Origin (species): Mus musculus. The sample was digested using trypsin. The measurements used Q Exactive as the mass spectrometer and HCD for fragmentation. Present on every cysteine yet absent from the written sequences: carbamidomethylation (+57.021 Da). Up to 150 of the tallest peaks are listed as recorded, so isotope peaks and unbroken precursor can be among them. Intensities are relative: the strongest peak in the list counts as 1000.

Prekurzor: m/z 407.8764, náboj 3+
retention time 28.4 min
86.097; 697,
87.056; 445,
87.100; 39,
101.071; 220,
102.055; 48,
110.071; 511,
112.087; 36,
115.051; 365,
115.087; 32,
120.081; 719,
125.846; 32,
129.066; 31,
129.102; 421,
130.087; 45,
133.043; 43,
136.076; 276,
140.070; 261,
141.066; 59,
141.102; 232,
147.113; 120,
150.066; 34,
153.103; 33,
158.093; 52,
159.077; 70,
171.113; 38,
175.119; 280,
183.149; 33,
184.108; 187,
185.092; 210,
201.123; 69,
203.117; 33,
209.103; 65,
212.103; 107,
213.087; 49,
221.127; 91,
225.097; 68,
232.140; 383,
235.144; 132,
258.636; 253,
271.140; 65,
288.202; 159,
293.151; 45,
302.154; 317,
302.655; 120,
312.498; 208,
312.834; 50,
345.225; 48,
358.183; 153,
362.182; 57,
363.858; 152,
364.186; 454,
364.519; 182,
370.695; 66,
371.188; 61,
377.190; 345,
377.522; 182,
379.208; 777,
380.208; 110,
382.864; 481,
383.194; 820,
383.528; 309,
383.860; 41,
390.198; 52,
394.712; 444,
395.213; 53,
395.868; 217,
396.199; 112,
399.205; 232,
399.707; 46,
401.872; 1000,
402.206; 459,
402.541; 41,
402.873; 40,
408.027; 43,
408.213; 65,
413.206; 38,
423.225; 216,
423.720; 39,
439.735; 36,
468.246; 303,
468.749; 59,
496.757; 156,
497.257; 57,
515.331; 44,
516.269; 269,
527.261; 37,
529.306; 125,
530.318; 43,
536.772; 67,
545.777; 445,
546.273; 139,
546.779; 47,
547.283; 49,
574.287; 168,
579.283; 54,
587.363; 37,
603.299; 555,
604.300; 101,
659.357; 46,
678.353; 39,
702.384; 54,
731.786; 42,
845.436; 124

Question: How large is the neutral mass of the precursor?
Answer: Neutral mass = 3 × (m/z − 1.00728) = 1220.607 Da.

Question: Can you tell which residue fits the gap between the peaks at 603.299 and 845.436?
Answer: Spacing 242.137 -> lysine (K) with a diglycine remnant of ubiquitin, residue mass 242.138.

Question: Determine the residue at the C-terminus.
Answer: Arginine (R)

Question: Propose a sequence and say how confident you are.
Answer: QTFK(gg)SHFGR
Match probability: 0.99

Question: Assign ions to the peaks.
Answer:
- 175.119: y1+ +R
- 232.140: y2+ +G
- 379.208: y3+ +F
- 516.269: y4+ +H
- 258.636: y4++
- 603.299: y5+ +S
- 302.154: y5++
- 845.436: y6+ +K(gg)
- 423.225: y6++
- 496.757: y7++ +F
- 547.283: y8++ +T
- 158.093: y1-NH3+
- 362.182: y3-NH3+
- 293.151: y5-H2O++
- 212.103: b2-H2O+
- 213.087: b2-NH3+
- 413.206: b6-H2O++
- 101.071: a1+
- 401.872: precursor-H2O+++
- 110.071: immonium H
- 112.087: immonium R-NH3
- 120.081: immonium F
- 302.655: y5++ isotope
- 380.208: y3+ isotope
- 402.206: precursor-H2O+++ isotope
- 402.541: precursor-H2O+++ 2nd isotope
- 402.873: precursor-H2O+++ 3rd isotope
- 497.257: y7++ isotope
- 604.300: y5+ isotope